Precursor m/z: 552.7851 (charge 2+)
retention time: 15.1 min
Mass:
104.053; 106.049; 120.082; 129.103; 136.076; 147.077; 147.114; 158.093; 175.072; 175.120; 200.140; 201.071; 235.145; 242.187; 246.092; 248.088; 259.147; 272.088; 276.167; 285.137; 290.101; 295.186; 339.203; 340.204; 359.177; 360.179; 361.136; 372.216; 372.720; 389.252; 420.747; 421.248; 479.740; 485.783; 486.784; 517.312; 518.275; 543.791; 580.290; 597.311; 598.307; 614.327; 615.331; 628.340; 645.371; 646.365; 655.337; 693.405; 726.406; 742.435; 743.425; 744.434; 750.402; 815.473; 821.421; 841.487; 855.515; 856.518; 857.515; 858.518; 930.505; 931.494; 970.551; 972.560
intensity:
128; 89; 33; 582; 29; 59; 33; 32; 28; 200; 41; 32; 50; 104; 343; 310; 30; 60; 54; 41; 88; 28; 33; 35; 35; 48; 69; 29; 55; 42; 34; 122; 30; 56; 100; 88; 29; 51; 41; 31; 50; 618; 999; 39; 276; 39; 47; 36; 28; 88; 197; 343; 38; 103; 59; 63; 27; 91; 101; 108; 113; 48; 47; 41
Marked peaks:
175.120	y1 +R
276.167	y2 +T
389.252	y3 +L
517.312	y4 +Q
645.371	y5 +Q
744.434	y6 +V
372.720	y6^2+
815.473	y7 +A
930.505	y8 +D
175.072	b2 +SS
290.101	b3 +D
361.136	b4 +A
158.093	y1-NH3
628.340	y5-NH3
272.088	b3-H2O
147.077	a2
First choice: SSDAVQQLTR [90%]
Modified residues: none; Molecular formula: C44H77N15O18; Share of listed intensity explained: 24%; Cleavages seen: 8 of 9; Source protein: Methyl-accepting chemotaxis protein (DVU_2738, Q727W6); Species: Nitratidesulfovibrio vulgaris; Measured neutral mass: 1103.556 Da; Residues the ladder does not order: none

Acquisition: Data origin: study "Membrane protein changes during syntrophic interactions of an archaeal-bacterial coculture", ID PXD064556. Organisms in this study: Nitratidesulfovibrio vulgaris str. Hildenborough and Methanococcus maripaludis S2. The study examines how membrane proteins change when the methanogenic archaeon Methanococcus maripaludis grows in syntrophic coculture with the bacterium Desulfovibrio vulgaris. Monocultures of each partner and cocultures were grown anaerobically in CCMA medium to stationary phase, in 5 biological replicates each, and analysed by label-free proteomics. Sample conditions: material: whole cells; medium: CCMA medium, anaerobic, 37 °C; time: stationary phase. The enzyme used for digestion was trypsin. Recorded with HCD fragmentation (instrument: Orbitrap Exploris 480).